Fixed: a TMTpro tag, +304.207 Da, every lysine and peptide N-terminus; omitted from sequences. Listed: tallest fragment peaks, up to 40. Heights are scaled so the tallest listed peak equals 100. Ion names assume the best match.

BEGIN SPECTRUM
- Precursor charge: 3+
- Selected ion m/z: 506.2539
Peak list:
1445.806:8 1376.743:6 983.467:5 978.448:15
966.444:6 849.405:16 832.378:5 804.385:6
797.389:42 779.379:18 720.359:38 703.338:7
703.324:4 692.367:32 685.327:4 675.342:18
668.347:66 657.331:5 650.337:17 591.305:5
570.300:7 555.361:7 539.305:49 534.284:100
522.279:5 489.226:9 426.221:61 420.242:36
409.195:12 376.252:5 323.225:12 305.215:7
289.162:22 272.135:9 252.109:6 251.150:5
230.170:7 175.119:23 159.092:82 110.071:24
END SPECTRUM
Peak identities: 175.119 -> y1+ +R | 289.162 -> y2+ +N | 426.221 -> y3+ +H | 539.305 -> y4+ +L | 668.347 -> y5+ +E | 797.389 -> y6+ +E | 983.467 -> y7+ +W | 420.242 -> b1+ +D | 534.284 -> b2+ +N | 720.359 -> b3+ +W | 849.405 -> b4+ +E | 978.448 -> b5+ +E | 272.135 -> y2-NH3+ | 409.195 -> y3-NH3+ | 522.279 -> y4-NH3+ | 650.337 -> y5-H2O+ | 779.379 -> y6-H2O+ | 966.444 -> y7-NH3+ | 703.338 -> b3-NH3+ | 832.378 -> b4-NH3+ | 692.367 -> a3+ | 251.150 -> int(LH) | 252.109 -> int(HN) | 110.071 -> immonium H | 159.092 -> immonium W | 305.215 -> intact tag
Interpretation: DNWEELHNR 99%
Modifications: only the fixed ones
Elemental formula: C59[13C]7H98N18[15N]2O21
Theoretical neutral mass: 1515.7391 Da
Mass error: +0.5 ppm
Bonds covered: 8 of 8
From protein: Puromycin-sensitive aminopeptidase (Npepps, Q11011)
Position in protein: 834-842
Species: Mus musculus
Observed mass: 1515.740 Da
Stretches of unproven order: none

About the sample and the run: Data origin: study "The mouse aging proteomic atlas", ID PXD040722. Material from Mus musculus was analysed. Sample details: strain: C57BL/6J; genotype: wild type; mixed in run: ages 6, 15, 24 and 30 months. Protease: trypsin. Instrument used: Orbitrap Fusion Lumos.